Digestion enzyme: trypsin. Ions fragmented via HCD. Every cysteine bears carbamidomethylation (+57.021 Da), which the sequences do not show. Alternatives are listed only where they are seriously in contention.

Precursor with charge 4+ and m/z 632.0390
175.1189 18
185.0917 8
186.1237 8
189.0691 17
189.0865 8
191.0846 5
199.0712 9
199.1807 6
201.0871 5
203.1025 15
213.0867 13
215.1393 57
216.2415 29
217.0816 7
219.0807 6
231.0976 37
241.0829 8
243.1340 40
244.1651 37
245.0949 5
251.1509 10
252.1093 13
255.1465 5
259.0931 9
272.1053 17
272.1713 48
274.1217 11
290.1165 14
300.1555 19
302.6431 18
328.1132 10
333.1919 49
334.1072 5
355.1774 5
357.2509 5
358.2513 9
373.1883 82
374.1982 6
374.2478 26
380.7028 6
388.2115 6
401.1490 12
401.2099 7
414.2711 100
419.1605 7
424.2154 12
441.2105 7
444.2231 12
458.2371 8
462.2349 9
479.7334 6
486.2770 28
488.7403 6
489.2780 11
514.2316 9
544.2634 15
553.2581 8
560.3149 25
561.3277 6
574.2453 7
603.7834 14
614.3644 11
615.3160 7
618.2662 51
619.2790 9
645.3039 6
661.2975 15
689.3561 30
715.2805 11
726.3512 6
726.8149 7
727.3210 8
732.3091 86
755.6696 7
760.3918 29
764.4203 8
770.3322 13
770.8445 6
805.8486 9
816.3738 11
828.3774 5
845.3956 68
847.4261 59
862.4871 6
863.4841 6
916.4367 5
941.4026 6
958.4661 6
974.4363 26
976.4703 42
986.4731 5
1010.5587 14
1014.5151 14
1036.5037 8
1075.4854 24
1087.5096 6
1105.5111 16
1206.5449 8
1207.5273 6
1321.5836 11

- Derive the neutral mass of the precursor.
  2524.127 Da, i.e. (m/z − 1.00728) × 4.

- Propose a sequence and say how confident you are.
  1. IEESGKGDVASMDTEESAEADKAR 99%

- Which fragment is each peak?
  847.43 y8; 215.14 a2; 976.47 y9; 243.13 b2; 689.36 y6; 760.39 y7; 374.25 y3; 560.31 y5; 175.12 y1; 272.11 int. ASM-H2O; 1105.51 y10; 661.30 y12^2; 290.12 int. ASM; 603.78 y11^2; 770.33 y14^2; 424.22 y8^2; 489.28 y4; 1321.58 y12; 816.37 b8; 805.85 y15^2; 1206.54 y11; 727.32 y13^2+i; 553.26 y10^2; 726.81 y13^2; 479.73 y9-H2O^2; 488.74 y9^2; 380.70 y7^2; 941.40 y18^2; 958.47 y9-H2O; 1087.51 y10-H2O; 986.47 b10; 334.11 int. SMD